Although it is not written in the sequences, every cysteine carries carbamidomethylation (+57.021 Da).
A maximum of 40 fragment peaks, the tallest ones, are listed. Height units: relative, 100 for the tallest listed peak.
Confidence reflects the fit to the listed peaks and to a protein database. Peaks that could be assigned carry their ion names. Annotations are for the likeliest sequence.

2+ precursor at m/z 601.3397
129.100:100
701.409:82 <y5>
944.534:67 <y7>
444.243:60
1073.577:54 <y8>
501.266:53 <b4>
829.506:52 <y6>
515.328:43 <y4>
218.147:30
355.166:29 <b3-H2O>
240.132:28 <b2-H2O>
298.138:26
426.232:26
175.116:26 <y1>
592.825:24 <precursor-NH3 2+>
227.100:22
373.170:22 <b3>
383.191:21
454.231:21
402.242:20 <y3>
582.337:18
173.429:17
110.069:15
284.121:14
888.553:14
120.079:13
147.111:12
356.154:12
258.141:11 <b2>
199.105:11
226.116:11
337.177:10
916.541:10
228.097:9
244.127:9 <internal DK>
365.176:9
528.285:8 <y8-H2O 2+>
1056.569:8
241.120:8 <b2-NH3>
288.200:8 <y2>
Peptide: KEDKWLNIR 99%
PTMs: none
Monoisotopic mass: 1200.6615 Da
Matched intensity: 53%
Bond coverage: 8 of 8
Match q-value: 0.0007
Species: Fusobacterium nucleatum
Order not shown by the fragments: none

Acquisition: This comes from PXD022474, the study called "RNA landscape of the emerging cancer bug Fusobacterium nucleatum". Organism(s): Fusobacterium nucleatum subsp. nucleatum ATCC 23726. Recorded for this sample: strain: ATCC 23726. Peptides were generated by digestion with trypsin. The fragmentation method was HCD, and the measurements were made on Orbitrap Fusion.